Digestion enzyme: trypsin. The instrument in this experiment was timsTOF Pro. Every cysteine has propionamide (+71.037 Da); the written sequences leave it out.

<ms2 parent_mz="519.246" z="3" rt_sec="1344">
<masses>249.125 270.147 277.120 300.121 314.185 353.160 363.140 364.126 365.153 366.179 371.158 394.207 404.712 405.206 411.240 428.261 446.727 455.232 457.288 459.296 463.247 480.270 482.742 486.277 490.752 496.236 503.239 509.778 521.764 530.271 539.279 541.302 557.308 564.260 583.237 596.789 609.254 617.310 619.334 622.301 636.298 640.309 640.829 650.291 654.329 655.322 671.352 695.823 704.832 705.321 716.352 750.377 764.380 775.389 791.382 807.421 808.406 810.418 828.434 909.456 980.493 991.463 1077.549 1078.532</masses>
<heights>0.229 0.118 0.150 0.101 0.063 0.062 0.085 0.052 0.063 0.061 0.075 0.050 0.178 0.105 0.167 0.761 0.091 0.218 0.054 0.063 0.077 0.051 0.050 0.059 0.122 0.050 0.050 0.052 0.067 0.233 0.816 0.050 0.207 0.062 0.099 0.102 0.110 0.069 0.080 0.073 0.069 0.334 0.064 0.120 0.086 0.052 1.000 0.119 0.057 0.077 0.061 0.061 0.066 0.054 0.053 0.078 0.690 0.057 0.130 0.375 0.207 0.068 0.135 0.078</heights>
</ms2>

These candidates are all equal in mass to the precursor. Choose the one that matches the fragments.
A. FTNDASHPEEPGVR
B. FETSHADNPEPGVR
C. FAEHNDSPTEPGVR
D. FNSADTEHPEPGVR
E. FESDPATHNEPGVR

Answer: E

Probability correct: 99%
Peak assignments: 249.125 (a2); 270.147 (internal PAT); 277.120 (b2); 300.121 (internal SDP); 314.185 (y3-17); 353.160 (internal THN); 371.158 (internal SDPA); 404.712 (y7^2); 411.240 (y4-17); 428.261 (y4); 455.232 (y8^2); 490.752 (y9^2); 530.271 (y10-18^2); 539.279 (y10^2); 557.308 (y5); 596.789 (y11^2); 640.309 (y12^2); 650.291 (internal PATHNE); 654.329 (y6-17); 671.352 (y6); 695.823 (y13-18^2); 704.832 (y13^2); 791.382 (y7-17); 808.406 (y7); 909.456 (y8); 980.493 (y9); 1077.549 (y10)